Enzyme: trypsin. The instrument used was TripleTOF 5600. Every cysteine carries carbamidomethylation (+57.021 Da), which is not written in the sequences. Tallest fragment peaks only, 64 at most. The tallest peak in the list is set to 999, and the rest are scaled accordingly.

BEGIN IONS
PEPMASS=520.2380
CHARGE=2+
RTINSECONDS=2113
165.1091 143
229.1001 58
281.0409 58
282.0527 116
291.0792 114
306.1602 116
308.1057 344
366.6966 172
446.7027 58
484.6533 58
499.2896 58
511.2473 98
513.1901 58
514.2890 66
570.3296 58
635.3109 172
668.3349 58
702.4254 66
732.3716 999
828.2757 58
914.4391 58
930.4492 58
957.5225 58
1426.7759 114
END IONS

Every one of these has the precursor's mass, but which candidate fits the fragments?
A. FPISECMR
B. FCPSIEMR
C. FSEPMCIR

B, FCPSIEMR. Totals of matched b and y ions: 2 for A, 5 for B and 1 for C.

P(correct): 0.99
Peak annotations: 306.1602 -> y2; 308.1057 -> b2; 446.7027 -> y7²⁺; 635.3109 -> y5; 732.3716 -> y6